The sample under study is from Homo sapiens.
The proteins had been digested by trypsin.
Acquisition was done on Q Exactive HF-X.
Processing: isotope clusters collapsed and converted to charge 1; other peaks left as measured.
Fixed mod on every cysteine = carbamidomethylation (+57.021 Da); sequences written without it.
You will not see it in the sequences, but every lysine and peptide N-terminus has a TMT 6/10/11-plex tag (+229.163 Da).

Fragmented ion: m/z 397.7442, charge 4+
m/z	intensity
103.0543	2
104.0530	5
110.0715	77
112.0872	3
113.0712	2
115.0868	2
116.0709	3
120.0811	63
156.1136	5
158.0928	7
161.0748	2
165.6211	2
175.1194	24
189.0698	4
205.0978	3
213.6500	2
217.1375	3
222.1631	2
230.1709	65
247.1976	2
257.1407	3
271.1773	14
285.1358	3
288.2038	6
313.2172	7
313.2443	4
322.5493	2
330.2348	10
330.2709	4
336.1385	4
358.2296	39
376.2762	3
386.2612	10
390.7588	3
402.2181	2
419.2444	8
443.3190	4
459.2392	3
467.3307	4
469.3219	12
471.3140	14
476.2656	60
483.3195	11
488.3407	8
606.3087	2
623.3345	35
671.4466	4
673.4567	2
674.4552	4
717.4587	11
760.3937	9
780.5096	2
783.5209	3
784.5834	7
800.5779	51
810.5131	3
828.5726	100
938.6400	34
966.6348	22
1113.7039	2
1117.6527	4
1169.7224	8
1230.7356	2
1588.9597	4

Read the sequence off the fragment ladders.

Precursor: m/z 397.7442; charge: 4+; neutral mass: 1586.948 Da.

y series, read from the C-terminus, starting from water plus a proton (19.018):
y1 175.1194: +156.1016 = R
y2 288.2038: +113.0844 = L/I
y3 419.2444: +131.0406 = M
y4 476.2656: +57.0212 = G
y5 623.3345: +147.0689 = F
y6 760.3937: +137.0592 = H
y7 1117.6527: +357.2590 = K(+229.16)
y8 1230.7356: +113.0829 = L/I
From the last y ion up to MH+: 357.22 = Q with the terminal +229.16

With a proton (1.007) as the starting point, the b ladder from the N-terminus reads:
b1 358.2296: +357.2223 = Q with the terminal +229.16
b2 471.3140: +113.0844 = L/I
b3 828.5726: +357.2586 = K(+229.16)
b? 1169.7224: +341.1498 = a stretch that the mass alone does not identify
What remains between the final b ion and the whole peptide (MH+, less water)? 400.22 = a stretch that the mass alone does not identify

The matching peptide is QIKHFGMLR; 1586.948 Da is its calculated mass. The masses do not tell L from I, so that choice is not read from the ladders.

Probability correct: 0.99
What each peak is: 828.5726 is b3 | 110.0715 is imm. H | 230.1709 is cleaved tag | 120.0811 is imm. F | 476.2656 is y4 | 800.5779 is a3 | 358.2296 is b1 | 623.3345 is y5 | 175.1194 is y1 | 471.3140 is b2 | 271.1773 is y2-NH3 | 483.3195 is b4 2+ | 330.2348 is a1 | 760.3937 is y6 | 419.2444 is y3 | 1169.7224 is b6 | 158.0928 is y1-NH3 | 288.2038 is y2 | 104.0530 is imm. M | 336.1385 is internal FGM | 1117.6527 is y7 | 189.0698 is internal GM | 443.3190 is a2 | 459.2392 is y4-NH3 | 285.1358 is internal HF | 205.0978 is internal FG | 257.1407 is internal HF-CO | 112.0872 is imm. R-NH3 | 606.3087 is y5-NH3 | 1230.7356 is y8 | 322.5493 is b4 3+ | 402.2181 is y3-NH3 | 161.0748 is internal GM-CO